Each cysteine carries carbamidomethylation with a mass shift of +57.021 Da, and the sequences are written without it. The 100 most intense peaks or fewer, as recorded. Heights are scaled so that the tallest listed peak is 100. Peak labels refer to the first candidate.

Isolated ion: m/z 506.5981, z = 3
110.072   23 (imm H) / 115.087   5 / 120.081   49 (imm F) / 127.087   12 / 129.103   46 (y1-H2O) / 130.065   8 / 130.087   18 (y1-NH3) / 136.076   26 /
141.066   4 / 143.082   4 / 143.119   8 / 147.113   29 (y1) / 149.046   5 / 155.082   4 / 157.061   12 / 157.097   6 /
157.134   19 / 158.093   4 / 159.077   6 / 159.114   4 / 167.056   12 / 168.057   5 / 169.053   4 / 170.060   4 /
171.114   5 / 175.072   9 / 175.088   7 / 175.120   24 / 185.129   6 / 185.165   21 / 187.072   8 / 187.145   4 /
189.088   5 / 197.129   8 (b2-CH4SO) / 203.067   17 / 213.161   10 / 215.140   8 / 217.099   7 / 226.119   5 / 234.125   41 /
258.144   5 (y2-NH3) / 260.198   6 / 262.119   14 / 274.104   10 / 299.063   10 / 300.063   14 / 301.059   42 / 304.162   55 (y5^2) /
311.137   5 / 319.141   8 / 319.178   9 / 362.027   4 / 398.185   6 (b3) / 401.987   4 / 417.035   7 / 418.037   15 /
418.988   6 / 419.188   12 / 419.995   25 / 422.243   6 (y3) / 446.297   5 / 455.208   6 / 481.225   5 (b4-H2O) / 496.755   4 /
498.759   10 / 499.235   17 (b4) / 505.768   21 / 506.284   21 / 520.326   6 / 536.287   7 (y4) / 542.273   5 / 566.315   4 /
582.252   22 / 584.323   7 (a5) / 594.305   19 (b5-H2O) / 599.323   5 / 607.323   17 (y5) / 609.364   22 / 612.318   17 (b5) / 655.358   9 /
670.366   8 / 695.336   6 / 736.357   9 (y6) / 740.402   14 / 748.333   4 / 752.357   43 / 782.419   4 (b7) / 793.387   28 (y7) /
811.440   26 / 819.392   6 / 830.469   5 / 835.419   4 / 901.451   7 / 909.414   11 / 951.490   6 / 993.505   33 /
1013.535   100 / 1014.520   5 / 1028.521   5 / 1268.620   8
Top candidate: M[Oxidation]IHTLLGEANFQK
Probability correct: 98%
Modifications: oxidation on M1 | Precursor error: +1.1 ppm | Bond coverage: 9 of 12 | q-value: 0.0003 | Taxon: Enterobacter cloacae | Measured neutral mass: 1516.772 Da

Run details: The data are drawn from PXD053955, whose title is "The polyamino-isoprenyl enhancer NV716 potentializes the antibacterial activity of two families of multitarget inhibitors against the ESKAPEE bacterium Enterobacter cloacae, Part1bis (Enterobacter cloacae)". Sample origin: Enterobacter cloacae. Sample details: strain: ATCC 23355; material: cell lysate; extract: streptavidin enrichment of click-labelled proteins. The sample was digested using trypsin. Spectrometer: Q Exactive Plus. These are deconvoluted peaks, so an ion of higher charge, the precursor included, can appear at its 1+ m/z.